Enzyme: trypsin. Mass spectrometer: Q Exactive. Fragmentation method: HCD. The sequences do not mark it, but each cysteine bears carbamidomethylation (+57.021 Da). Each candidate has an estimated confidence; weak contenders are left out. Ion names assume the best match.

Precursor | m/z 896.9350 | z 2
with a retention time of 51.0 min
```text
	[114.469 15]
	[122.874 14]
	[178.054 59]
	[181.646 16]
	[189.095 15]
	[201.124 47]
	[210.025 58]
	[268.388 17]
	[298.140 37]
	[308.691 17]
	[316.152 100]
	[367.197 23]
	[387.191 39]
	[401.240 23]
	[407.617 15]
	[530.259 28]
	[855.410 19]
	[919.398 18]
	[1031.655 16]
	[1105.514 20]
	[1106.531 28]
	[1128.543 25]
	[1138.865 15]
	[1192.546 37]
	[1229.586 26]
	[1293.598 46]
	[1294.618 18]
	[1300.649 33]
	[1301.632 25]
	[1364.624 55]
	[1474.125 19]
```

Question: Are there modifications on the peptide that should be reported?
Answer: Affirmative: oxidation on M10.

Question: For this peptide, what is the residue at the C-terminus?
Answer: Lysine, K.

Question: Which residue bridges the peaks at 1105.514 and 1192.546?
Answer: Spacing 87.032 -> serine (S), residue mass 87.032.

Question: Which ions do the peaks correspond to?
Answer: {"b2+": 201.124, "b3-H2O+": 298.140, "b3+": 316.152, "y3+": 367.197, "y4+": 530.259, "y9+": 1105.514, "y10+": 1192.546, "y11+": 1293.598, "y12+": 1364.624}

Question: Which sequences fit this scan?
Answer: ISDIATSSVM(+15.99)ELYGYK
Chance of being right: 0.99

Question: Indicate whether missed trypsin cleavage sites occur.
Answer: None present.

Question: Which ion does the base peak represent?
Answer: Assignment for m/z 316.152: b3+, i.e. the first 3 residues (ISD), charge 1+.